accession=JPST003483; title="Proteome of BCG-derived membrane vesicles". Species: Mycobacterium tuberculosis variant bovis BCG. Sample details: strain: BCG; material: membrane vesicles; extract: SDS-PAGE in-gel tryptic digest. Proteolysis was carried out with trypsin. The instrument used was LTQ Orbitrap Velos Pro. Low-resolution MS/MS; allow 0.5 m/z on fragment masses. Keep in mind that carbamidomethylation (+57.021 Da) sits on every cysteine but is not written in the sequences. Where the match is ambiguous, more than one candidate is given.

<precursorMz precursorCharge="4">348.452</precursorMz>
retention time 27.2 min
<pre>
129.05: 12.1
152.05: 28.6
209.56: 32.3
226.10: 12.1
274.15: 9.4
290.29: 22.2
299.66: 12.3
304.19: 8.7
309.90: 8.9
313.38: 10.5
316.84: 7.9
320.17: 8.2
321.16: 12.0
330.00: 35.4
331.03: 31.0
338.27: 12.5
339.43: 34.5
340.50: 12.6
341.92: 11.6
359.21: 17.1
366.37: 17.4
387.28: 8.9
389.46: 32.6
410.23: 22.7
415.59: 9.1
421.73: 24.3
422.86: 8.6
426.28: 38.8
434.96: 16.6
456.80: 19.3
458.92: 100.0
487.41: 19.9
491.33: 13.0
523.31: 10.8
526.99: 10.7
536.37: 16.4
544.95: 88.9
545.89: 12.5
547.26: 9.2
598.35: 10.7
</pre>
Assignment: PQLAIHLAEDRK
Assignment confidence: 99%
Runners-up: -
Modified residues: none
Elemental formula: C61H103N19O18
Calculated mass: 1389.7728 Da
Matched intensity: 44%
Bond coverage: 9 of 11
Protein match: Probable M18 family aminopeptidase 2 (apeB, P9WHT1)
Protein positions: 148-159
Species: Mycobacterium tuberculosis
Peak identities: {"209.56": "y3^2", "547.26": "y4", "309.90": "y5^2", "366.37": "y6^2", "434.96": "y7^2", "491.33": "y8^2", "526.99": "y9^2", "389.46": "y10^3", "226.10": "b2", "339.43": "b3", "410.23": "b4", "523.31": "b5", "387.28": "b7^2", "487.41": "b9^2", "544.95": "b10^2", "129.05": "y1-18", "321.16": "b3-18"}